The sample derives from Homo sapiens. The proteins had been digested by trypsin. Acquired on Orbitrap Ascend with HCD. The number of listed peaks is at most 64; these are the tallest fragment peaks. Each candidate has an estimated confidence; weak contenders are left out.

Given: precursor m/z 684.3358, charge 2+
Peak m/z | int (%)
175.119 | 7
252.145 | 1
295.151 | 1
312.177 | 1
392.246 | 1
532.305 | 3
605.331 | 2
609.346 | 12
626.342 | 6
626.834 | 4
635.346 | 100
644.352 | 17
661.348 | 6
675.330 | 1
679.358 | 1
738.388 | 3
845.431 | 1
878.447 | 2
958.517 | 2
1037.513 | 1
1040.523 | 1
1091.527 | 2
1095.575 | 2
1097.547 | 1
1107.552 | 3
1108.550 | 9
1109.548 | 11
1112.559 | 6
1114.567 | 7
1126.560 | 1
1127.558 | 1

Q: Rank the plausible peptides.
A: (tmtpro)-SAS(ph)EPSLHR, probability 0.95

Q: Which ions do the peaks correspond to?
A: {"y1": 175.119, "y2-17": 295.151, "y2": 312.177, "b1": 392.246, "b3-98": 532.305, "y5": 609.346, "p-98^2": 635.346, "b4-98": 661.348, "p-18^2": 675.330, "y6": 738.388, "b6-98": 845.431, "y8-98": 878.447, "b7-98": 958.517, "b8-98": 1095.575}

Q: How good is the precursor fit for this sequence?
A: The deviation from the calculated m/z of 684.3356 is +0.3 ppm.

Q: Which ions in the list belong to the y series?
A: y1, y2, y5 and y6.

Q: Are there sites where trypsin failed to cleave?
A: No missed cleavages.

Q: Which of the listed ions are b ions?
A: b1.